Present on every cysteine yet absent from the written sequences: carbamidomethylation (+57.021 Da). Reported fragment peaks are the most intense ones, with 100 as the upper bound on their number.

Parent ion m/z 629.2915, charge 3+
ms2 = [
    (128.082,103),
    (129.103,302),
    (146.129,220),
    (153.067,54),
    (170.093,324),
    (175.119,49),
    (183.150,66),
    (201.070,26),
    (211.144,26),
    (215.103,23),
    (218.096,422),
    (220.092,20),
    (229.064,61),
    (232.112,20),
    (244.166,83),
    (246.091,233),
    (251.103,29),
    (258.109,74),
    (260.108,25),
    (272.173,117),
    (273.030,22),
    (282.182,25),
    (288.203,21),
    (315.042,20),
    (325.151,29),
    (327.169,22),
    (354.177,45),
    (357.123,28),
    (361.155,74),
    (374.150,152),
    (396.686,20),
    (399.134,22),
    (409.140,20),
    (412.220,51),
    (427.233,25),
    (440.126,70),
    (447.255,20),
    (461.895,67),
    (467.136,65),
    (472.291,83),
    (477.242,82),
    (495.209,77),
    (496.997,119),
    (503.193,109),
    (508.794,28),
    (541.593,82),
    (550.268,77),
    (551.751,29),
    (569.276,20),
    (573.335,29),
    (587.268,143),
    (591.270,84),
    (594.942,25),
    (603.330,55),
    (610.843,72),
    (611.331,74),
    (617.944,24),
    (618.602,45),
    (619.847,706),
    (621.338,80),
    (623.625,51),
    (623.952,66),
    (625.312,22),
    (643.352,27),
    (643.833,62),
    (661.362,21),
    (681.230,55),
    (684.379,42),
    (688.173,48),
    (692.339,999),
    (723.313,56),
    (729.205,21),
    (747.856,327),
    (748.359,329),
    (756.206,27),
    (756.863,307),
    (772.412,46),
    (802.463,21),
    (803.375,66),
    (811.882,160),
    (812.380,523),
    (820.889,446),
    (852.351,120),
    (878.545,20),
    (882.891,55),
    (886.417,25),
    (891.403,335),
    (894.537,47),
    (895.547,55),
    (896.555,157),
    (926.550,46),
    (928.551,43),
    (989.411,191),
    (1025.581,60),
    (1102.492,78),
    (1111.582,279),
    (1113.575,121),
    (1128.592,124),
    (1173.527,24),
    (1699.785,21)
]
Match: NMQEPIALHEMDTSNGV
Est. probability: 90%
Other candidates: none close
Mods: none | Molecular formula: C77H124N22O29S2 | Explained intensity: 49% | From protein: Coronin-1C (CORO1C, Q9ULV4) | Taxon: Homo sapiens | Order taken from the database: P5-I6, M11-D12, T13-V17
Ions assigned: 183.150 is internal-PI-CO, 211.144 is internal-PI, 218.096 is a2, 229.064 is b2-NH3, 232.112 is internal-MQ-CO, 246.091 is b2, 258.109 is internal-QE, 260.108 is internal-MQ, 282.182 is internal-PIA, 357.123 is b3-NH3, 374.150 is b3, 477.242 is y5, 495.209 is y9^2+, 503.193 is b4, 551.751 is y10^2+, 587.268 is y11^2+, 623.625 is precursor-NH3^3+, 692.339 is y13^2+, 723.313 is y7, 747.856 is y14-H2O^2+, 748.359 is y14-NH3^2+, 756.863 is y14^2+, 811.882 is y15-H2O^2+, 812.380 is y15-NH3^2+, 820.889 is y15^2+, 852.351 is y8, 886.417 is y16^2+, 989.411 is y9, 1102.492 is y10, 1173.527 is y11

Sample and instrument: The material is from Homo sapiens. Fragmentation type: HCD.